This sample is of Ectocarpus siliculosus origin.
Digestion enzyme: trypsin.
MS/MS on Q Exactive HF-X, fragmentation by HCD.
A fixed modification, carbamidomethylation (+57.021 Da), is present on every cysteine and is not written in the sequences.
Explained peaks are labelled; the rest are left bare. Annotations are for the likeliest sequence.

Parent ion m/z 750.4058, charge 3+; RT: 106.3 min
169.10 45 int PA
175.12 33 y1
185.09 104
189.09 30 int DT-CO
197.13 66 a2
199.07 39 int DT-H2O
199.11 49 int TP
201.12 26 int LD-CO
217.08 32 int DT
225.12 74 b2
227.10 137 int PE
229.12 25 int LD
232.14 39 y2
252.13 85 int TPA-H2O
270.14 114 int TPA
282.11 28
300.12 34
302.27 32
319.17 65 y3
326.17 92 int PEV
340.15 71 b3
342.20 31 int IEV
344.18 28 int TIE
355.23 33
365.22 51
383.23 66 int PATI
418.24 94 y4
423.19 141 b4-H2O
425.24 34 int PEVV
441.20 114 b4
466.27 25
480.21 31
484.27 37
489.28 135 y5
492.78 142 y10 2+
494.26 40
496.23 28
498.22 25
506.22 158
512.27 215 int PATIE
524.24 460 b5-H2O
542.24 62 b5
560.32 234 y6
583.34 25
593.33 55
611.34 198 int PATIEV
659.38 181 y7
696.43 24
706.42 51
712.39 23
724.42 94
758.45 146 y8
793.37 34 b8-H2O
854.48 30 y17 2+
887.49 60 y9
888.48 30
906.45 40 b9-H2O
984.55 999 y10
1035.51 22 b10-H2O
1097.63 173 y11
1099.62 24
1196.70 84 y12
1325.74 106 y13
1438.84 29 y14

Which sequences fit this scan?
(pyro)-QLDTTPATIEVLPEVVAAVSGR 0.99

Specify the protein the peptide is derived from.
Glycolate Oxidase (GOX, D8LDI6), residues 288 to 309.

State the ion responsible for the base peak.
The ion at m/z 984.55 is y10, corresponding to the last 10 residues (PEVVAAVSGR), charge 1+.

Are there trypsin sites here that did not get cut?
None.

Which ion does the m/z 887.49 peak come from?
The annotation at m/z 887.49 is y9, which stands for the last 9 residues (EVVAAVSGR), charge 1+.